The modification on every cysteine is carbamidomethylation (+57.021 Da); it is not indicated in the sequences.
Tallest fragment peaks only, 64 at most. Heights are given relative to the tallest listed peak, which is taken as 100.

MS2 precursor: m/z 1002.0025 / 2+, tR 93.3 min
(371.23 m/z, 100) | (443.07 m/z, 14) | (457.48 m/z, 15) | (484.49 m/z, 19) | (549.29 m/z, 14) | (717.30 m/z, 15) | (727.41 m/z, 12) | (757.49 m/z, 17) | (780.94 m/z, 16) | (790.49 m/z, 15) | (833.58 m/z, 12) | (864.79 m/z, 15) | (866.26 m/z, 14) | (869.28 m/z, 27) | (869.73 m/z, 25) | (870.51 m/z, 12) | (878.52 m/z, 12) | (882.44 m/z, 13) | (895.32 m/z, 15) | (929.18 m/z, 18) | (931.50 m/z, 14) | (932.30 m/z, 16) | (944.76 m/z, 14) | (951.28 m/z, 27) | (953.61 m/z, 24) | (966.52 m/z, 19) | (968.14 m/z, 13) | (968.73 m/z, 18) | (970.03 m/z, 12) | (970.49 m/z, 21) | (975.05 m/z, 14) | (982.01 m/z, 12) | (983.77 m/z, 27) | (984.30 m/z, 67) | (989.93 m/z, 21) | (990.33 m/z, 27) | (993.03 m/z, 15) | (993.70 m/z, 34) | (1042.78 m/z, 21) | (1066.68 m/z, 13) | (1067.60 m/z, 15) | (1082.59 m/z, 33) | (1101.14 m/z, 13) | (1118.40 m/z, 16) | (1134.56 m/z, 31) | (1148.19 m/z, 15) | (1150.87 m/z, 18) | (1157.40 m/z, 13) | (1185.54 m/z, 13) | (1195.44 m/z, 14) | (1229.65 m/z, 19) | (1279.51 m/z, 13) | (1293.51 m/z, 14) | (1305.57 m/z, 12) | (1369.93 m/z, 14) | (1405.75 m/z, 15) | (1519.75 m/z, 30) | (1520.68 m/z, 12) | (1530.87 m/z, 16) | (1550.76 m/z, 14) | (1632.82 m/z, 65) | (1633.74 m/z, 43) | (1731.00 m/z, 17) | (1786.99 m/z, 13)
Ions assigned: {"y3": 371.23, "y4": 484.49, "y8": 869.73, "y9": 968.73, "y10": 1082.59, "y13": 1369.93, "b10": 1134.56, "b14": 1519.75, "b15": 1632.82, "b7-H2O": 790.49, "parent-H2O++": 993.03, "b14 13C": 1520.68, "b15 13C": 1633.74}
Call: ICAECSSLNVSANLLPVR
Certainty: 0.90
Other candidates: none
Formula: C83H143N25O28S2 | Calculated mass: 2001.9976 Da | Precursor mass error: -3.6 ppm | Matched intensity: 32% | Bond coverage: 6 of 17 | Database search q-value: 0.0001 | From protein: GMP synthase (glutamine-hydrolyzing) (AB1Y20_015464, A0AB34K0I9) | Species: Prymnesium parvum | Observed mass: 2001.990 Da | Residues whose order the peaks leave open: I1-C5, S6-L8, S11-L14, P16-R18

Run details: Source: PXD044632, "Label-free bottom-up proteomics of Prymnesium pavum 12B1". The sample under study is from Prymnesium parvum. Recorded for this sample: strain: 12B1; material: lyophilized cell pellet; extract: tryptic peptides (urea/SDS lysate). Enzyme: trypsin. MS/MS on Orbitrap Fusion, fragmentation by CID. Fragments were measured at unit resolution, so match them within 0.5 m/z.